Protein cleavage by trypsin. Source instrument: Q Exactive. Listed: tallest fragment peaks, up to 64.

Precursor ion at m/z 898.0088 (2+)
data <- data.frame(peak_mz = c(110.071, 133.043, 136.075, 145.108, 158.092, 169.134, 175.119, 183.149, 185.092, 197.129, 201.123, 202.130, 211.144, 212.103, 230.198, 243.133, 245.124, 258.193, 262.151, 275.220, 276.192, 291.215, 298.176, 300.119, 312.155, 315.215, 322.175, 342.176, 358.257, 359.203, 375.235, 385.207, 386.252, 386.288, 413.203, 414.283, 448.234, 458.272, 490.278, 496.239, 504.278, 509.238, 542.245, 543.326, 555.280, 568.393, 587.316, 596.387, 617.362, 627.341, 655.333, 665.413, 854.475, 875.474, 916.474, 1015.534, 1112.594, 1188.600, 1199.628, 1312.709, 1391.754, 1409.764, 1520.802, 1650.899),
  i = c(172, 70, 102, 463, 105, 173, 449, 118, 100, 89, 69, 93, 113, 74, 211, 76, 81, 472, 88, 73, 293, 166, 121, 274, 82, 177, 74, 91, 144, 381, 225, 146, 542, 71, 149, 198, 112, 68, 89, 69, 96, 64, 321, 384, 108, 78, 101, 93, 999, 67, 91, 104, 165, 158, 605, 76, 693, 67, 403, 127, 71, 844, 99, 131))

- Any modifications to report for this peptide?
  Yes, it carries an iTRAQ 4-plex tag on the N-terminus.

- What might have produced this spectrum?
  [+144.1021]-LQPLSPVPSDIEISR
Match confidence: near certain, 99%

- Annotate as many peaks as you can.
  145.108 whole tag; 158.092 y1-NH3; 169.134 internal PV-CO; 175.119 y1; 183.149 internal PL-CO; 185.092 internal SP; 197.129 internal PV; 201.123 internal LS; 211.144 internal PL; 230.198 a1; 243.133 internal IE; 245.124 y2-NH3; 258.193 b1; 262.151 y2; 298.176 internal PLS; 300.119 internal PSD; 358.257 a2; 375.235 y3; 386.252 b2; 413.203 internal PSDI; 496.239 internal PVPSD; 504.278 y4; 542.245 internal PSDIE; 568.393 a4; 596.387 b4; 617.362 y5; 655.333 internal PSDIEI; 665.413 b5-H2O; 916.474 y8; 1015.534 y9; 1112.594 y10; 1199.628 y11; 1312.709 y12; 1391.754 y13-H2O; 1409.764 y13; 1520.802 y14-NH3